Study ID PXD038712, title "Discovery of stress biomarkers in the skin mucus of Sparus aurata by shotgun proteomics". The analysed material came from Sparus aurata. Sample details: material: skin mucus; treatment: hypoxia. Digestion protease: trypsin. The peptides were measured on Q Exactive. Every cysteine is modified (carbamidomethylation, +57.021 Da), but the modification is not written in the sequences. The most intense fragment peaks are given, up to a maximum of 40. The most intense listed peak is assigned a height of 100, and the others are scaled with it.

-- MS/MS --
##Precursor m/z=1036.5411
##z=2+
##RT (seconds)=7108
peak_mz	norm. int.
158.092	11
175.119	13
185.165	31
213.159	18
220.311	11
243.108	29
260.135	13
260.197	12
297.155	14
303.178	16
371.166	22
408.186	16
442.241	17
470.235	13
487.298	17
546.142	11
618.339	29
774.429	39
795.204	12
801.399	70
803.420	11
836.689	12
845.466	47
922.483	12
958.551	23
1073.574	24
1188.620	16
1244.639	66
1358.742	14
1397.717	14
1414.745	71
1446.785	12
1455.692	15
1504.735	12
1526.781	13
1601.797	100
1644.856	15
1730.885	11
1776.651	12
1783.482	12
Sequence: VIESTQGLGNDLAGVMALQR
Posterior probability: 99%
Modifications: none
Monoisotopic mass: 2071.0732 Da
Error: -2.7 ppm
Cleavages seen: 12 of 19
Measured neutral mass: 2071.068 Da
Order not shown by the fragments: V1-I2, S4-Q6, G7-L8, G9-N10, G14-V15, A17-L18
Interpreted peaks: y1 = 175.12, y2 = 303.18, y4 = 487.30, y5 = 618.34, y7 = 774.43, y8 = 845.47, y9 = 958.55, y10 = 1073.57, y12 = 1244.64, y14 = 1414.75, y17 = 1730.89, b2 = 213.16, y1-NH3 = 158.09, y14-NH3 = 1397.72, a2 = 185.17